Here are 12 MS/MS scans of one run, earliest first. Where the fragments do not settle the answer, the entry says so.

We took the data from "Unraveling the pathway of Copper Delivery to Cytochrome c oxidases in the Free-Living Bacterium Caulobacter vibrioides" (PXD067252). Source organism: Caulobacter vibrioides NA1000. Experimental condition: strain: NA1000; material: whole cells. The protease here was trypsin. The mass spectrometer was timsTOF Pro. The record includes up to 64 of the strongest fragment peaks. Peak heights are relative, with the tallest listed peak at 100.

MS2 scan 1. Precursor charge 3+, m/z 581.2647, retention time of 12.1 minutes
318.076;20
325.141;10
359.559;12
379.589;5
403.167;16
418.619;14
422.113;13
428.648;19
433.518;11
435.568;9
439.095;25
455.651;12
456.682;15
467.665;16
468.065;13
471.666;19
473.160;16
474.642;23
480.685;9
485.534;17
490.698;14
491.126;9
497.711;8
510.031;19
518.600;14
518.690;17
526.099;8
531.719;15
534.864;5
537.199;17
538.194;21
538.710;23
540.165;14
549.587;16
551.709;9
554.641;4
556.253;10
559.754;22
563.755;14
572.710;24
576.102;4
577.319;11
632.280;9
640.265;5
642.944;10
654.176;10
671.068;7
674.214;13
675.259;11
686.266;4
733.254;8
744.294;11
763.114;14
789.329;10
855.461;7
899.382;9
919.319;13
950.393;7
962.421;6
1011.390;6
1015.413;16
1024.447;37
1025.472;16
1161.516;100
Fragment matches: none made
First choice: no peptide assigned

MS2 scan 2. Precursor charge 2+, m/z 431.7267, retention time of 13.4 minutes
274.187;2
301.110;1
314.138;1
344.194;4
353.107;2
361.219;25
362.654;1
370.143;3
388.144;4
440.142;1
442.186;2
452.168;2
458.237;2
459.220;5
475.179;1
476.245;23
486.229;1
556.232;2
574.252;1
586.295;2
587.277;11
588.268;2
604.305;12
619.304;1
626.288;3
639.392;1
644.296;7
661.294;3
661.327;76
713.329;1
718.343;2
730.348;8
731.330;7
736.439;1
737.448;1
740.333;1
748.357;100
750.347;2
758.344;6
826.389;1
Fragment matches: none made
First choice: unidentified
Part of the spectrum fits: LSGQDSVR, charge 2, m/z 431.23; its peaks: 274.187 y2, 361.219 y3, 476.245 y4, 604.305 y5, 661.327 y6, 748.357 y7

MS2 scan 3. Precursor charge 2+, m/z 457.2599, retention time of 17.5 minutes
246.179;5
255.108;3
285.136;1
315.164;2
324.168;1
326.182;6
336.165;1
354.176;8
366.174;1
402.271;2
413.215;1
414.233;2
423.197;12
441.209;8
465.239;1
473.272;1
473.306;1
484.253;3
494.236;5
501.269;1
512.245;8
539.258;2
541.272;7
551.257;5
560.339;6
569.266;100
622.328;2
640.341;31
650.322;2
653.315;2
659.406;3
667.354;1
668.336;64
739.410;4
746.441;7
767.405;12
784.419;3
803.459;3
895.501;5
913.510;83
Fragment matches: none made
First choice: no peptide assigned

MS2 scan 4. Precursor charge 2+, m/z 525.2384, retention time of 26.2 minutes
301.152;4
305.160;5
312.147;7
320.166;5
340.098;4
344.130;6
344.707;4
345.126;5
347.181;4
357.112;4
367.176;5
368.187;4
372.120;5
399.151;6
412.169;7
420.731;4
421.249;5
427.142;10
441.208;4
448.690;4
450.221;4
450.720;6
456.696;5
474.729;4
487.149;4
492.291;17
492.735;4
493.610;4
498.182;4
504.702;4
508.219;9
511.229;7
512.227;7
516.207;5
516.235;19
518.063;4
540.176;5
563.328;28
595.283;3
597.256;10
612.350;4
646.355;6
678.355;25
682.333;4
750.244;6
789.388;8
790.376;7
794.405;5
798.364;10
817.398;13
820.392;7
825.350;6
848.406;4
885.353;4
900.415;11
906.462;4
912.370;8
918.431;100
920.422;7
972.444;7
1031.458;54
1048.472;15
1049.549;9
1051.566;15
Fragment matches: none made
First choice: no confident match

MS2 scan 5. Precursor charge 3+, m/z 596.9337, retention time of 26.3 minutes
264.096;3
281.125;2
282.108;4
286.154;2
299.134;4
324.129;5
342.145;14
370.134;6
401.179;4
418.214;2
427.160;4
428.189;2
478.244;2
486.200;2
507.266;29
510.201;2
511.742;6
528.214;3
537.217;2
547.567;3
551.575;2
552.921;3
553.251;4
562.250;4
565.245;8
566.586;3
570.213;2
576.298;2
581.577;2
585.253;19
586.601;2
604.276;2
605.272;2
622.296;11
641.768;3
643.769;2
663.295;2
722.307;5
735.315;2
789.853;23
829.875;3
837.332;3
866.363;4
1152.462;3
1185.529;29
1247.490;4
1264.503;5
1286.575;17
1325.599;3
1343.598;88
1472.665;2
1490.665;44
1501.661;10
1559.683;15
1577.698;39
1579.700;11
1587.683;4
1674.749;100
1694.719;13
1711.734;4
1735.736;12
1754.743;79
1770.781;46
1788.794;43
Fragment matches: none made
First choice: no confident match

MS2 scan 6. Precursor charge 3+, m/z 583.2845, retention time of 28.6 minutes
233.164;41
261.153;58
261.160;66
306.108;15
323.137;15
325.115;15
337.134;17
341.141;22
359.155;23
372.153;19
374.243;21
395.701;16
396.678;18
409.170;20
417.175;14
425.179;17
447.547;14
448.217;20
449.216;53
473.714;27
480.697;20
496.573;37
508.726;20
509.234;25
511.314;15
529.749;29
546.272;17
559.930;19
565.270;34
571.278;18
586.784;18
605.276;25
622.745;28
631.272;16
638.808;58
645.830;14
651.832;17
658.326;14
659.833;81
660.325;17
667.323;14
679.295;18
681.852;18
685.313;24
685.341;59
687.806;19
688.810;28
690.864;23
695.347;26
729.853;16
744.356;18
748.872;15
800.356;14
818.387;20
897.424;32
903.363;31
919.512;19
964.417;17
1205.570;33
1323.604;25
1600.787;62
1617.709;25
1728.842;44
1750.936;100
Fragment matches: none made
First choice: unassigned

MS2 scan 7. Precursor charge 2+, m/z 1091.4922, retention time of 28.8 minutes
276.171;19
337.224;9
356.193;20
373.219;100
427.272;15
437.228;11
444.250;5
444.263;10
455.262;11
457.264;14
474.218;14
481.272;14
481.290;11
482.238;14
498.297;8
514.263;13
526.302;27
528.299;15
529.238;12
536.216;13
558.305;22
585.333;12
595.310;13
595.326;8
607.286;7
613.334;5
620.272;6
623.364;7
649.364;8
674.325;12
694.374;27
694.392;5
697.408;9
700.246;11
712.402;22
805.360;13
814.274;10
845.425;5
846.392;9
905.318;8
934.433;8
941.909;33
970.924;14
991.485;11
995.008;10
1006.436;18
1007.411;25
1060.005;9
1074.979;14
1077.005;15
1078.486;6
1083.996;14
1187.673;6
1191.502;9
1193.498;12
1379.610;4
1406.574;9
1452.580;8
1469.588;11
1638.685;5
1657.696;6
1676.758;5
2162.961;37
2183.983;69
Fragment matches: none made
First choice: none found

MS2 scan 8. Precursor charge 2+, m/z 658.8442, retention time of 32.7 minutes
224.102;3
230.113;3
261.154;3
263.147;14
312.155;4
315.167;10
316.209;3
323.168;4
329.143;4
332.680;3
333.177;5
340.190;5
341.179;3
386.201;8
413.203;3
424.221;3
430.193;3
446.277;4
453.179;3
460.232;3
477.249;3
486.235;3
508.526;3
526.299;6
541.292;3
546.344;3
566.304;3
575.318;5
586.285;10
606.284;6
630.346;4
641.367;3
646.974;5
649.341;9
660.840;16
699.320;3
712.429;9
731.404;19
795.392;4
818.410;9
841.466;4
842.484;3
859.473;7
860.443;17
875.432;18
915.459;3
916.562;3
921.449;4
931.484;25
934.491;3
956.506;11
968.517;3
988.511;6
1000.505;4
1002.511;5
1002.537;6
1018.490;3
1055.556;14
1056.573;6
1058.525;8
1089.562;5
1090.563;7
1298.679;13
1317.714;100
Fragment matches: none made
First choice: unassigned

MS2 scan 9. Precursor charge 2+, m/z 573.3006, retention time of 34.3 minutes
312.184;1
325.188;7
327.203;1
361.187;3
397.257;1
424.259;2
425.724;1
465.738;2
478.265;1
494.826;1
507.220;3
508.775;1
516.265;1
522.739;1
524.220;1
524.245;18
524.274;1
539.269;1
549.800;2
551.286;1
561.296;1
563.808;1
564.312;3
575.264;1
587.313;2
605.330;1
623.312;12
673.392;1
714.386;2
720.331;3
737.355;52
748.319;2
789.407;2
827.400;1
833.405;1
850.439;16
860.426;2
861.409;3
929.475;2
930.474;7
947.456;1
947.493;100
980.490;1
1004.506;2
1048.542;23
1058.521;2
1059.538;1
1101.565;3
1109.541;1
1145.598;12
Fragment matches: none made
First choice: no peptide assigned

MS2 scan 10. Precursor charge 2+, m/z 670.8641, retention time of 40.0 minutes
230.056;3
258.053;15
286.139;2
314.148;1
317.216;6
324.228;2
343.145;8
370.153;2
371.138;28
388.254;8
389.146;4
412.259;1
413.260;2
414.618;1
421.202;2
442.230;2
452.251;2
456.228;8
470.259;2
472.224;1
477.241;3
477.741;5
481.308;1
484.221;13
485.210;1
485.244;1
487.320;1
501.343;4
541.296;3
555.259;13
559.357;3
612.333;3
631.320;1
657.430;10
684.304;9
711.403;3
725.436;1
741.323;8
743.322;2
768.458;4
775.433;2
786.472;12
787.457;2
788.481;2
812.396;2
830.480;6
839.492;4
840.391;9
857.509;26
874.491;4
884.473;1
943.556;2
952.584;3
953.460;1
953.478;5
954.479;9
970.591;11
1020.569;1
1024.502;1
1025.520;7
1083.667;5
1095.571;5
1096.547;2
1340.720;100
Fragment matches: none made
First choice: no confident match

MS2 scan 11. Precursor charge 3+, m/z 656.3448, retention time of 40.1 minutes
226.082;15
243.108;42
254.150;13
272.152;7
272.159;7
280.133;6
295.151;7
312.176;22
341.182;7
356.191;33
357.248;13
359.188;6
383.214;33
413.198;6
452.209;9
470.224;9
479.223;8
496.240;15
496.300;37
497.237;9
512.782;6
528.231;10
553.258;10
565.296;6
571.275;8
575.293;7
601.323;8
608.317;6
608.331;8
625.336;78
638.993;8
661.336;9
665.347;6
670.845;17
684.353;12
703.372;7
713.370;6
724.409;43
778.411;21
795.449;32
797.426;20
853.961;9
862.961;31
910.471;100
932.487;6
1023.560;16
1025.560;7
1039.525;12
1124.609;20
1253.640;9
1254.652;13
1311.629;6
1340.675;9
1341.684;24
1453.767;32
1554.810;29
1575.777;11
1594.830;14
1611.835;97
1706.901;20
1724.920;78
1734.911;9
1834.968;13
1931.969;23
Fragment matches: none made
First choice: no reliable match

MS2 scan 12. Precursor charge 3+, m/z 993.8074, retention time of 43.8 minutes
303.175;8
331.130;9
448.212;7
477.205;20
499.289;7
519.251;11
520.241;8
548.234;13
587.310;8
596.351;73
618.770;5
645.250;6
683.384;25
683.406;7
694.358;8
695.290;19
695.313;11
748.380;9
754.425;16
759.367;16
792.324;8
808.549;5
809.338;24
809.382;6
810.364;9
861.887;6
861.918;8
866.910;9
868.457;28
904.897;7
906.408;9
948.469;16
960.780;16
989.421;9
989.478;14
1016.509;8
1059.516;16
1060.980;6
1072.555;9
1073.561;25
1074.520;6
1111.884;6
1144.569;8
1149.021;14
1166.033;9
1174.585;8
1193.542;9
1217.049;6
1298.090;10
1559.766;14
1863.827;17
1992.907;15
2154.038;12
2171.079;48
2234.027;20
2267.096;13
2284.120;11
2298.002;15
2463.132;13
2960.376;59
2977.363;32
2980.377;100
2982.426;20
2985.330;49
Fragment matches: none made
First choice: no peptide assigned
Part of the spectrum fits: AEEFAFNPSQDLATGNLTGFNASPPVAGR, charge 3, m/z 993.48; its peaks: 303.175 y3, 548.234 b5, 596.351 y6, 683.384 y7, 754.425 y8, 1072.555 y11, 2284.120 y23